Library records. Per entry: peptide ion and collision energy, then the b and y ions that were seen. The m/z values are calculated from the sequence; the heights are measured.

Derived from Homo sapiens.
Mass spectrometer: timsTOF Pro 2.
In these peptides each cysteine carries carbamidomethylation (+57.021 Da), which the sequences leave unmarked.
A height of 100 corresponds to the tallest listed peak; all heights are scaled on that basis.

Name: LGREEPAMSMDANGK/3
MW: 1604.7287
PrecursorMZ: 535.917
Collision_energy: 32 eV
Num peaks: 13
318.1772 8 y3
341.6796 71 b6 2+
456.2565 38 b4
504.2412 100 y5
585.2991 68 b5
635.2817 68 y6
682.3519 41 b6
722.3138 68 y7
753.3890 85 b7
853.3542 23 y8
884.4294 24 b8
924.3914 21 y9
971.4615 18 b9

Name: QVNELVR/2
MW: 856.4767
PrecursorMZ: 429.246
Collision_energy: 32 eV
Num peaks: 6
274.1874 30 y2
387.2714 94 y3
516.3140 44 y4
630.3569 100 y5
683.3723 55 b6
729.4254 36 y6

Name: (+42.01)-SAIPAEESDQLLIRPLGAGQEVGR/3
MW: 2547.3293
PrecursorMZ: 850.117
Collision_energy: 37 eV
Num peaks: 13
314.1711 45 b3
411.2238 40 b4
570.3176 41 y11 2+
626.8597 73 y12 2+
683.4017 55 y13 2+
783.4121 53 b14 2+
905.0025 46 y17 2+
969.5238 57 y18 2+
983.5269 38 y10
1034.0450 30 y19 2+
1069.5636 56 y20 2+
1109.5712 64 b21 2+
1118.0901 100 y21 2+

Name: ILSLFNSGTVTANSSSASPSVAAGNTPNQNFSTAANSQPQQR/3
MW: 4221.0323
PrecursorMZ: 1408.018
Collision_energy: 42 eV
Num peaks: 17
528.2889 21 y4
656.3475 48 y5
688.4028 45 b6
743.3795 39 y6
857.4224 55 y7
894.4246 85 y16 2+
928.4595 44 y8
944.9484 89 y17 2+
1030.4806 60 y19 2+
1032.5724 22 b10
1065.9991 100 y20 2+
1101.5178 61 y21 2+
1133.6201 35 b11
1204.6572 47 b12
1243.0944 41 y24 2+
1286.6104 55 y25 2+
1492.7642 25 b15

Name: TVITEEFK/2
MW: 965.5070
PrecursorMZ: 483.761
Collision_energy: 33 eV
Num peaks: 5
294.1812 51 y2
423.2238 39 y3
552.2664 63 y4
653.3141 72 y5
766.3981 100 y6

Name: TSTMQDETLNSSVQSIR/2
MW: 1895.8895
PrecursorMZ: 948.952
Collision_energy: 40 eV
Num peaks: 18
290.1347 67 b3
375.2350 100 y3
421.1751 57 b4
503.2936 94 y4
549.2337 27 b5
602.3621 72 y5
664.2607 64 b6
689.3940 58 y6
776.4261 66 y7
793.3033 47 b7
890.4690 88 y8
894.3510 39 b8
1003.5531 26 y9
1104.6007 51 y10
1208.5100 20 b11
1394.6104 48 b13
1476.7289 61 y13
1607.7694 34 y14